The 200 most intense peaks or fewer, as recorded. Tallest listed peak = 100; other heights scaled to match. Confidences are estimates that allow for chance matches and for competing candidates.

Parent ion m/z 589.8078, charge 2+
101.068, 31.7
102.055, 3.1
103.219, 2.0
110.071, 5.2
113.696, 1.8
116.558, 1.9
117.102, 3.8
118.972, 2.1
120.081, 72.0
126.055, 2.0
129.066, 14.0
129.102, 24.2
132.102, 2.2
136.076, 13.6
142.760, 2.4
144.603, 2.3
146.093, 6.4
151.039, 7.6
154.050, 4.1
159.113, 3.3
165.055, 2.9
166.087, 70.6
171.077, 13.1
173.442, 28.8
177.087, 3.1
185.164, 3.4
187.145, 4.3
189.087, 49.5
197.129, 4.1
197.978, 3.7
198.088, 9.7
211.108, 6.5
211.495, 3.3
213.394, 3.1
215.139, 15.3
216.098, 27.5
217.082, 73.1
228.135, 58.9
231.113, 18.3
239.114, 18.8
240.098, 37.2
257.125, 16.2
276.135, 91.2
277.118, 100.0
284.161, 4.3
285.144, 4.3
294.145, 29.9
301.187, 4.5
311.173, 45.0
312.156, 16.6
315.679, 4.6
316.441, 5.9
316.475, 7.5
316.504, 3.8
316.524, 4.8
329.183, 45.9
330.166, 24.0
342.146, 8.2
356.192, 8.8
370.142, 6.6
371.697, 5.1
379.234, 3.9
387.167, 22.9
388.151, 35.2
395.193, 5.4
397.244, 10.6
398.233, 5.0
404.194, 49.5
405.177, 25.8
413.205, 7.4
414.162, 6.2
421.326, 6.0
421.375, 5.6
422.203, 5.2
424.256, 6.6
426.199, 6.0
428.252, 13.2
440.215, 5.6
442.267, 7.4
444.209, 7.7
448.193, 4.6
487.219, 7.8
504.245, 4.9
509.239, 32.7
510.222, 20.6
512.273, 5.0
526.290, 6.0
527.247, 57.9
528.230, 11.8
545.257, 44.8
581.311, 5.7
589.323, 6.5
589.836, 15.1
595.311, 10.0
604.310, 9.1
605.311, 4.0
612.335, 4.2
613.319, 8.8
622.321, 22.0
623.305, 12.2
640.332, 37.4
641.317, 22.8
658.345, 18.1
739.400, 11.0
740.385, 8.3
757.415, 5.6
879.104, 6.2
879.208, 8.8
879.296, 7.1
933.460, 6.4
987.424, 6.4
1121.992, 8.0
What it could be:
  SELNTIVQQF (confidence 0.99)
Calculated mass: 1177.5979 Da; Precursor mass error: +2.7 ppm; Matched intensity: 62%; Backbone bonds with an ion: 8 of 9; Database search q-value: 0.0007; From protein: Alpha-1,3-mannosyl-glycoprotein 4-beta-N-acetylglucosaminyltransferase A (MGAT4A, Q9UM21); Protein positions: 60-69; Neutral mass: 1177.601 Da
Ions assigned:
- imm. E, 102.06
- imm. F, 120.08
- y1, 166.09
- TI-CO internal, 187.15
- a2, 189.09
- TI-H2O internal, 197.13
- NT-H2O internal, 198.09
- TI internal, 215.14
- NT internal, 216.10
- b2, 217.08
- LN internal, 228.14
- QQ internal, 257.13
- y2-H2O, 276.14
- y2-NH3, 277.12
- y2, 294.15
- LNT-H2O internal, 311.17
- b3-H2O, 312.16
- LNT internal, 329.18
- b3, 330.17
- VQQ internal, 356.19
- y3-H2O, 404.19
- y3-NH3, 405.18
- y3, 422.20
- b4-H2O, 426.20
- NTIV internal, 428.25
- LNTI internal, 442.27
- b4, 444.21
- y4-NH3, 504.25
- b5-H2O, 527.25
- b5-NH3, 528.23
- b5, 545.26
- b6-H2O, 640.33
- b6-NH3, 641.32
- b6, 658.35
- b7-H2O, 739.40
- b7-NH3, 740.39
- b7, 757.42

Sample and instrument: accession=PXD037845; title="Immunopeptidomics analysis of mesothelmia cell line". Sample from Homo sapiens. There was no protease digestion in this experiment. Acquisition instrument: Orbitrap Fusion.